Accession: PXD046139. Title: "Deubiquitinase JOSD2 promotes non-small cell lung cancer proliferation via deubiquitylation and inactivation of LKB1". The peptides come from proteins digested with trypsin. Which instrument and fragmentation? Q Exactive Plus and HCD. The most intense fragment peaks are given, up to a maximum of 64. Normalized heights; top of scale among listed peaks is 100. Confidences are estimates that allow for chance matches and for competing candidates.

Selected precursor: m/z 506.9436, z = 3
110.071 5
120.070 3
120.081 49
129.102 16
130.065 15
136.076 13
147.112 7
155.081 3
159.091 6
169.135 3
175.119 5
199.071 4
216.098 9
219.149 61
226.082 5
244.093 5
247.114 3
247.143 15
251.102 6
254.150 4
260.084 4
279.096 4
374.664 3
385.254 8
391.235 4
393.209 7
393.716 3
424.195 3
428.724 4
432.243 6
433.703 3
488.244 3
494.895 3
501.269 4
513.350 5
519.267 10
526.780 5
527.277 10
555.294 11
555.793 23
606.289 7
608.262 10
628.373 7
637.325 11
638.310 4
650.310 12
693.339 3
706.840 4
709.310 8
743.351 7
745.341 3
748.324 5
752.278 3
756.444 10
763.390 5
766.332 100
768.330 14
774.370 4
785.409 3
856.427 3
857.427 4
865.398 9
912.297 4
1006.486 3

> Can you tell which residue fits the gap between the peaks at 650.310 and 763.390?
Subtraction gives 113.080, which matches the residue mass of leucine or isoleucine (L/I) (113.084).

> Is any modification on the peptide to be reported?
The answer is no.

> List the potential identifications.
RFSQMLQDKPLR, probability 0.99

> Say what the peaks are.
imm(F) = 120.081; y_1 = 175.119; y_3 = 385.254; p-NH3+++ = 501.269; y_4 = 513.350; b_4 = 519.267; y_5 = 628.373; b_5 = 650.310; y_6 = 756.444; b_6 = 763.390; b_8 = 1006.486

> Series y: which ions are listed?
y1, y3, y4, y5 and y6.

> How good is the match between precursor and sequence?
The theoretical m/z is 506.9452, which gives an error of -3.1 ppm.